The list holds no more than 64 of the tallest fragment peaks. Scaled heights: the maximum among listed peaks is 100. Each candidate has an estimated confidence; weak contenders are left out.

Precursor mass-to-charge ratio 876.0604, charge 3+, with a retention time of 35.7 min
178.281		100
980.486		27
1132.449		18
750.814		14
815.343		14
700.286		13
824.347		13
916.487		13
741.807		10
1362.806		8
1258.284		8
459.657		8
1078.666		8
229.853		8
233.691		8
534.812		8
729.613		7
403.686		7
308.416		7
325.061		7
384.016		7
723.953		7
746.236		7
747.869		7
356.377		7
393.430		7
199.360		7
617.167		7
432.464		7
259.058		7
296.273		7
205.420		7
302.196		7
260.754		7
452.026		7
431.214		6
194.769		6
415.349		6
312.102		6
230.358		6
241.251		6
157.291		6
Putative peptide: RYGHNEMDEPSTTQPM[Oxidation]LYDAVR
Posterior probability: 60%
Measured neutral mass: 2625.159 Da
Peak identities: 980.49 [y8] | 1132.45 [b9] | 750.81 [b13-H2O++] | 815.34 [b14-NH3++] | 700.29 [b12-H2O++] | 916.49 [y8-CH4SO] | 747.87 [y13++]

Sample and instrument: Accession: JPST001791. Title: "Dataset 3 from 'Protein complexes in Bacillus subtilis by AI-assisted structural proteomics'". Sample origin: Bacillus subtilis subsp. subtilis str. 168. Sample conditions: strain: 168; material: cells, soluble proteome; treatment: in-cell crosslinking with DSSO; extract: crosslinked peptides enriched by cation exchange and size exclusion chromatography. The protease here was trypsin. Tandem mass spectra were obtained on Orbitrap Fusion Lumos.